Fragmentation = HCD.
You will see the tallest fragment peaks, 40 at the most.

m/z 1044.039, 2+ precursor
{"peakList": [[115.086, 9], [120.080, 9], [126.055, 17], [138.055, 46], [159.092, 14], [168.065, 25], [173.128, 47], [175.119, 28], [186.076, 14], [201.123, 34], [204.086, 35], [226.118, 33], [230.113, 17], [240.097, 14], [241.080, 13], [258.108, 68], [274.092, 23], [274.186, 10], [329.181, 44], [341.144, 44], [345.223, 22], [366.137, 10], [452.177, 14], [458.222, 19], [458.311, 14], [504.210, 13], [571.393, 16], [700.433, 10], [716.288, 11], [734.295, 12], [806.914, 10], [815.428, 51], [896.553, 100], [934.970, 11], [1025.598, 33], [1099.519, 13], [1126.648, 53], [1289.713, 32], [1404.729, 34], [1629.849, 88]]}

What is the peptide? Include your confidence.
SIQEPQDYTEPVELLAVR
Estimated confidence: 99%

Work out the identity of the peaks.
a2 = 173.128, y1 = 175.119, b2 = 201.123, int PQ = 226.118, int QE-CO = 230.113, int QE-H2O = 240.097, int QE = 258.108, y2 = 274.186, b3 = 329.181, int PQD = 341.144, y3 = 345.223, b4 = 458.222, y4 = 458.311, int PQDY = 504.210, y5 = 571.393, y6 = 700.433, int PQDYTE = 734.295, y14-NH3²⁺ = 806.914, y14²⁺ = 815.428, y8 = 896.553, y16-H2O²⁺ = 934.970, y9 = 1025.598, y10 = 1126.648, y11 = 1289.713, y12 = 1404.729, y14 = 1629.849

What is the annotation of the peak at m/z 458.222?
m/z 458.222 represents b4, namely the first 4 residues (SIQE), charge 1+.

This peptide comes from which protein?
Roundabout homolog 4 (ROBO4, Q8WZ75), residues 224 to 241.